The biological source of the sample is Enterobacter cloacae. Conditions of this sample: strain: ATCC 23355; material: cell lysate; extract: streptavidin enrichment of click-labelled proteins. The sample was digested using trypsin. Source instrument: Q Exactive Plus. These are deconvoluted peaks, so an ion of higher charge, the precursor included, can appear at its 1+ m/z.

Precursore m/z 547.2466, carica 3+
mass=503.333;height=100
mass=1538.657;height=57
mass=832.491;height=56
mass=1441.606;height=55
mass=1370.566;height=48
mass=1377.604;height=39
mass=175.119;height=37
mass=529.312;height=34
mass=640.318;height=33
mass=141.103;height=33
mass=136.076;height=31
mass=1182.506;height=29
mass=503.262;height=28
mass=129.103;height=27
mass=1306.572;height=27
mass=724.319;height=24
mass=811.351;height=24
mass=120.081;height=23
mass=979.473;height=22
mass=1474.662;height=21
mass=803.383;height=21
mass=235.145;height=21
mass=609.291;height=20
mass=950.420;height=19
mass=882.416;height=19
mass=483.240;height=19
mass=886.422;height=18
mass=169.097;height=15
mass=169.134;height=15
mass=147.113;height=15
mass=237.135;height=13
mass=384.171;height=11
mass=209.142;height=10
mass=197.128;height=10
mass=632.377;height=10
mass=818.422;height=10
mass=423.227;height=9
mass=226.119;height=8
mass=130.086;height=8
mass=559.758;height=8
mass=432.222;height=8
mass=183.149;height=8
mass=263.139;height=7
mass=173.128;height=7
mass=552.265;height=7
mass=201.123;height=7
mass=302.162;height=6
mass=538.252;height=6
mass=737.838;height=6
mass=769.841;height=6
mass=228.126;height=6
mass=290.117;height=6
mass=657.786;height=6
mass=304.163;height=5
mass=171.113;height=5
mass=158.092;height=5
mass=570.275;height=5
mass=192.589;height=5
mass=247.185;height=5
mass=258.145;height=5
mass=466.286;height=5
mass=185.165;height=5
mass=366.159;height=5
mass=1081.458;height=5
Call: HVM(+15.99)VSTGTSDADFEK
Est. probability: 0.99
Modifications: oxidation on M3
Calculated mass: 1638.7196 Da
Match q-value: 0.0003
Order taken from the database: H1-V2, T6-T8, F13-E14
Annotated peaks: y1 (147.11) | y3 (423.23) | y4 (538.25) | y5 (609.29) | y6 (724.32) | y7 (811.35) | b2 (237.14) | b3 (384.17) | b3(2+) (192.59) | b4 (483.24) | b5 (570.28) | y1-H2O (129.10) | y1-NH3 (130.09) | y2-H2O (258.15) | b3-H2O (366.16) | b5-H2O (552.27) | a2 (209.14) | imm F (120.08)